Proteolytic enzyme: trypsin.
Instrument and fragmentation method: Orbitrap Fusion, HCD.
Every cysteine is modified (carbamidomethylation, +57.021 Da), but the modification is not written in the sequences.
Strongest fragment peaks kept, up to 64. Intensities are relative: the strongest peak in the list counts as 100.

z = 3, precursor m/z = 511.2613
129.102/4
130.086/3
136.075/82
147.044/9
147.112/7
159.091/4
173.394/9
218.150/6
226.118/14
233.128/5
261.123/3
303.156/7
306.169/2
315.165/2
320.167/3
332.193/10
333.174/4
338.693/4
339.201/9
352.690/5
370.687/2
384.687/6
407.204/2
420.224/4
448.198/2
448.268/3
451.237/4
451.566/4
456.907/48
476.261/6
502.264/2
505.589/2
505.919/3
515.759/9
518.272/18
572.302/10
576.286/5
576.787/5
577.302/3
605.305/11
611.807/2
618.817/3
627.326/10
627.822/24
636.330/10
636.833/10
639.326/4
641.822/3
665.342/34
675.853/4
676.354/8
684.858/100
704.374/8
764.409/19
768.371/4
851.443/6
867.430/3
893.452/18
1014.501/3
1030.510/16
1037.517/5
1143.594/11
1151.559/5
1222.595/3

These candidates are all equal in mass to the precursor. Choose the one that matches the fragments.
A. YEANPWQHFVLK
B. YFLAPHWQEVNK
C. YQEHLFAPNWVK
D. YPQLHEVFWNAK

Final answer: D, YPQLHEVFWNAK.

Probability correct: 99%
Assignments:
ion	m/z
y(1)-H2O	129.102
y(1)-NH3	130.086
immonium Y	136.075
y(1)	147.112
immonium W	159.091
y(2)	218.150
internal PQ	226.118
a(2)	233.128
b(2)	261.123
y(3)-NH3	315.165
b(5)++	320.167
y(3)	332.193
y(5)++	333.174
internal PQL	339.201
b(6)++	384.687
internal FWN	448.198
y(11)+++	456.907
internal PQLH	476.261
b(4)	502.264
parent-NH3+++	505.589
parent-NH3+++ isotope	505.919
y(8)++	515.759
y(4)	518.272
y(9)++	572.302
internal PQLHE	605.305
y(10)-H2O++	627.326
y(10)-NH3++	627.822
y(10)++	636.330
y(10)++ isotope	636.833
b(5)	639.326
y(5)	665.342
y(11)-H2O++	675.853
y(11)++	684.858
internal PQLHEV	704.374
y(6)	764.409
b(6)	768.371
b(7)	867.430
y(7)	893.452
b(8)	1014.501
y(8)	1030.510
y(9)	1143.594